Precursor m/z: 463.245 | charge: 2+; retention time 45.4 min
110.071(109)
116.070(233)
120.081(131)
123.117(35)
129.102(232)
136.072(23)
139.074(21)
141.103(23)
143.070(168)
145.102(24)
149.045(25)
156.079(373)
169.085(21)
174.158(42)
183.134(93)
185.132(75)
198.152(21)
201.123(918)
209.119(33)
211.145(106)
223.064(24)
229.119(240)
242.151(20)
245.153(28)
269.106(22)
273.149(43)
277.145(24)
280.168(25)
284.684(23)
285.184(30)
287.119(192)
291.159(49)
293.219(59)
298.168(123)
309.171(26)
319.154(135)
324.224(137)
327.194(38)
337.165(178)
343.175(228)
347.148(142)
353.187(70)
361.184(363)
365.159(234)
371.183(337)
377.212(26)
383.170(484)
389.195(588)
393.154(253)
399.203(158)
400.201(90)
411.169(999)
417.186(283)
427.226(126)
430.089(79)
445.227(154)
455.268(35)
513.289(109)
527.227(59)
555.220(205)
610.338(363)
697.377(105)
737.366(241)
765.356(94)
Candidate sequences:
1) DLSPLLMH: 99%
Modified residues: none
Intensity explained: 26%
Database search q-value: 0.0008
Neutral mass: 924.475 Da
Residues whose order the peaks leave open: D1-L2
Peak labels:
110.071(109) immonium H
116.070(233) ?
120.081(131) ?
123.117(35) ?
129.102(232) ?
136.072(23) ?
139.074(21) ?
141.103(23) ?
143.070(168) ?
145.102(24) ?
149.045(25) ?
156.079(373) y1
169.085(21) ?
174.158(42) ?
183.134(93) ?
185.132(75) ?
198.152(21) ?
201.123(918) a2
209.119(33) ?
211.145(106) ?
223.064(24) ?
229.119(240) b2
242.151(20) ?
245.153(28) ?
269.106(22) y2-H2O
273.149(43) ?
277.145(24) ?
280.168(25) ?
284.684(23) ?
285.184(30) ?
287.119(192) y2
291.159(49) ?
293.219(59) ?
298.168(123) ?
309.171(26) ?
319.154(135) ?
324.224(137) ?
327.194(38) ?
337.165(178) ?
343.175(228) ?
347.148(142) ?
353.187(70) ?
361.184(363) ?
365.159(234) ?
371.183(337) ?
377.212(26) ?
383.170(484) ?
389.195(588) ?
393.154(253) ?
399.203(158) ?
400.201(90) y3
411.169(999) ?
417.186(283) ?
427.226(126) ?
430.089(79) ?
445.227(154) ?
455.268(35) internal PLLM
513.289(109) y4
527.227(59) ?
555.220(205) ?
610.338(363) y5
697.377(105) y6
737.366(241) ?
765.356(94) ?

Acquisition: The digestion used trypsin.